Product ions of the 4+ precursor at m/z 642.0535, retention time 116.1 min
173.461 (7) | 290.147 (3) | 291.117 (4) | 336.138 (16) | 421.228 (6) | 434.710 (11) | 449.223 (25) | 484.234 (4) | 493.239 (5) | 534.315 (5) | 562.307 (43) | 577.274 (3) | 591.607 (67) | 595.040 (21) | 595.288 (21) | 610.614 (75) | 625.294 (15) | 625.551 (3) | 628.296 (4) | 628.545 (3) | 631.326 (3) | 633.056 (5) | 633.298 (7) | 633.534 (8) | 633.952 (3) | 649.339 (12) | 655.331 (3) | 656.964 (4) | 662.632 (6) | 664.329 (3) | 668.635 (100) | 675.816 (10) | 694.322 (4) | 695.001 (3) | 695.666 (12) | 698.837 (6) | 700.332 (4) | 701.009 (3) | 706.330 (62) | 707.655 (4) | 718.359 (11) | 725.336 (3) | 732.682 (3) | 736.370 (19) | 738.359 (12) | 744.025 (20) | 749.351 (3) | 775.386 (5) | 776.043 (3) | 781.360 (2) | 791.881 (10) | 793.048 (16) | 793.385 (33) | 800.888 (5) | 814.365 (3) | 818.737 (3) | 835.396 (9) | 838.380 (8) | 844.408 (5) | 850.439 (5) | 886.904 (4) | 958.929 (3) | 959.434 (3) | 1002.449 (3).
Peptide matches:
* GMFLISSGPPEMYEVHAASRDDR, 0.98
Mass error: +2.4 ppm | Explained intensity: 74% | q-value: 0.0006 | Measured neutral mass: 2564.185 Da | Residues the ladder does not order: G1-M2, P10-E11, M12-D21, D22-R23
Peak labels: 290.147 is y2+, 336.138 is b3+, 421.228 is a4+, 449.223 is b4+, 534.315 is a5+, 562.307 is b5+, 591.607 is y15+++, 595.040 is y21++++, 595.288 is y21++++ 13C, 610.614 is y16+++, 631.326 is b6-H2O+, 649.339 is b6+, 668.635 is y18+++, 706.330 is y19+++, 718.359 is b7-H2O+, 725.336 is y12++, 736.370 is b7+, 744.025 is y20+++, 775.386 is b8-H2O+, 793.048 is y21+++, 793.385 is y21+++ 13C, 838.380 is y14++, 886.904 is y15++, 958.929 is y17++, 959.434 is y17++ 13C, 1002.449 is y18++

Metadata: The sample was prepared from Mus musculus. Recorded for this sample: run type: fraction series; strain: C57BL/6; material: cerebellum; extract: synaptosome fraction; treatment: DSSO cross-linking; fraction: SCX fraction 18. The protein sample was treated with trypsin for digestion. The spectra come from LTQ Orbitrap Elite, and fragmentation was by CID.